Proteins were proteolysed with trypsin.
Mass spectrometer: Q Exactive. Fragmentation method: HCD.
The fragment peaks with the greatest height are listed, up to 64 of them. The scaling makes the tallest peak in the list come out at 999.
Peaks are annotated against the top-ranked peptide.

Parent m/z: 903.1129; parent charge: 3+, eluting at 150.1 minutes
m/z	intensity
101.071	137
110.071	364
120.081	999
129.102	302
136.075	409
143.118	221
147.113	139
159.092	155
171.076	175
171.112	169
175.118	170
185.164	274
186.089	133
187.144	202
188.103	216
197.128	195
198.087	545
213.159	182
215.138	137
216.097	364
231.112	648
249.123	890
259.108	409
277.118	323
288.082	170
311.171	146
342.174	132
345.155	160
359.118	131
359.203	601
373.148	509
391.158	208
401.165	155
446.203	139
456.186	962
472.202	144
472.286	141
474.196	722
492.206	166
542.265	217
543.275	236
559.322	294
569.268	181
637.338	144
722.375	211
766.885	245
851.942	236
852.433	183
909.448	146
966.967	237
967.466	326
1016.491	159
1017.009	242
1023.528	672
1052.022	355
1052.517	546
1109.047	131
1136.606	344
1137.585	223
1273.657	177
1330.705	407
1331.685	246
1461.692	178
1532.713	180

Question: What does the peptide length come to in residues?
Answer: Number of residues: 25.

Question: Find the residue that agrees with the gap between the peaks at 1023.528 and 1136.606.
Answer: The residue matching the gap of 113.078 is leucine or isoleucine (L/I), residue mass 113.084.

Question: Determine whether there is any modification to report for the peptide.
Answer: Modifications to report: none.

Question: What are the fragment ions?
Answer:
m/z 175.12: y1 +R
m/z 359.20: y3 +PS
m/z 472.29: y4 +L
m/z 559.32: y5 +S
m/z 722.38: y6 +Y
m/z 1023.53: y9 +GML
m/z 1136.61: y10 +L
m/z 1273.66: y11 +H
m/z 637.34: y11++
m/z 1330.71: y12 +G
m/z 766.89: y14++ +AM
m/z 851.94: y16++ +GI
m/z 909.45: y17++ +D
m/z 966.97: y18++ +D
m/z 1016.49: y19++ +V
m/z 1052.02: y20++ +A
m/z 277.12: b2 +EF
m/z 391.16: b3 +N
m/z 492.21: b4 +T
m/z 342.17: y3-NH3
m/z 259.11: b2-H2O
m/z 373.15: b3-H2O
m/z 474.20: b4-H2O
m/z 249.12: a2
m/z 143.12: int. AV-CO
m/z 171.11: int. AV
m/z 187.14: int. TI-CO
m/z 188.10: int. NT-CO
m/z 197.13: int. TI-H2O
m/z 198.09: int. NT-H2O
m/z 215.14: int. TI
m/z 216.10: int. NT
m/z 288.08: int. DDG
m/z 401.17: int. AVDD
m/z 110.07: immonium H
m/z 120.08: immonium F
m/z 136.08: immonium Y
m/z 967.47: y18++ isotope
m/z 1052.52: y20++ isotope

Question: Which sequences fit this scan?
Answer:
  EFNTIAVDDGIAMGHLGMLYSLPSR - secure

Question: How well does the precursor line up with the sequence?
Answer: The theoretical value, m/z 903.1121, yields a relative error of +0.9 ppm.

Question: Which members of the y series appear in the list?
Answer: y1, y3, y4, y5, y6, y9, y10, y11, y12, y14, y16, y17, y18, y19 and y20.

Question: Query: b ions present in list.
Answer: b2, b3 and b4.